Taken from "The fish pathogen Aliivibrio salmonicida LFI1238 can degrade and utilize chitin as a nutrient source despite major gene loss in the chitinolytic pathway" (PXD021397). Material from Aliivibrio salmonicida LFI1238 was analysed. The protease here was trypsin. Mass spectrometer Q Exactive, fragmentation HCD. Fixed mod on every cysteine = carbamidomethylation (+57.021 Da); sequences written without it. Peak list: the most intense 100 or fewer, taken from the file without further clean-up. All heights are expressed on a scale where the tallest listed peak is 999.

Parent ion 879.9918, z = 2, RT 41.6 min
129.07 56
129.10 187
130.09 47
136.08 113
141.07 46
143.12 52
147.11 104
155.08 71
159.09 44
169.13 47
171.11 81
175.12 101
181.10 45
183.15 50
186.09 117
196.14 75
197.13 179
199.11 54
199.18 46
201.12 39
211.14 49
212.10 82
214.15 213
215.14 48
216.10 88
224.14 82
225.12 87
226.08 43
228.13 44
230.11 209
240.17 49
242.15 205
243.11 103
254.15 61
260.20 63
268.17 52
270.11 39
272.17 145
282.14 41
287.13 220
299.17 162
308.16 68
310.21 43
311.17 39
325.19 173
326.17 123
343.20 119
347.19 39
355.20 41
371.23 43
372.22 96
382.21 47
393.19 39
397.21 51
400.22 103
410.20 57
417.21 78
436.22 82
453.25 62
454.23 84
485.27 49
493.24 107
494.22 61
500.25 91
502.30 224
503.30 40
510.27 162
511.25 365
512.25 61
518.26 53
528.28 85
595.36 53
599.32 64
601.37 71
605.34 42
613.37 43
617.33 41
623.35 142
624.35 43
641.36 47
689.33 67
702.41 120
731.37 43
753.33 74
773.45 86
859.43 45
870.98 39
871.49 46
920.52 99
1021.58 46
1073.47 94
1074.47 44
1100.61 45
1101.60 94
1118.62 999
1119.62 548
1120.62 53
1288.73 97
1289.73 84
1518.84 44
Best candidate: QLTQGIPTFATVNQLK
Reliability: high, 99%
Close rivals: none
Calculated mass: 1757.9676 Da; Mass error: +0.8 ppm; Intensity explained: 73%; Backbone bonds with an ion: 13 of 15; Protein match: Periplasmic solute binding receptor protein (torT, B6EI78); Residues: 104-119; Organism: Aliivibrio salmonicida
Ions assigned:
mz,ion
147.11,y1
260.20,y2
502.30,y4
601.37,y5
702.41,y6
773.45,y7
920.52,y8
1021.58,y9
1118.62,y10
1288.73,y12
242.15,b2
343.20,b3
528.28,b5
641.36,b6
129.10,y1-H2O
130.09,y1-NH3
371.23,y3-NH3
485.27,y4-NH3
1100.61,y10-H2O
1101.60,y10-NH3
224.14,b2-H2O
225.12,b2-NH3
325.19,b3-H2O
326.17,b3-NH3
453.25,b4-H2O
454.23,b4-NH3
510.27,b5-H2O
511.25,b5-NH3
623.35,b6-H2O
214.15,a2
613.37,a6
870.98,precursor-H2O++
143.12,internal-GI-CO
171.11,internal-GI
181.10,internal-PT-H2O
183.15,internal-IP-CO
186.09,internal-QG
197.13,internal-LT-H2O
199.11,internal-PT
201.12,internal-TV
211.14,internal-IP
212.10,internal-TQ-H2O
215.14,internal-LT
230.11,internal-TQ
243.11,internal-NQ
268.17,internal-GIP
287.13,internal-TQG
299.17,internal-QGI
400.22,internal-LTQG
417.21,internal-PTFA
518.26,internal-PTFAT
617.33,internal-PTFATV
503.30,y4 iso1
512.25,b5-NH3 iso1
871.49,precursor-H2O++ iso1
1119.62,y10 iso1
1120.62,y10 iso2
1289.73,y12 iso1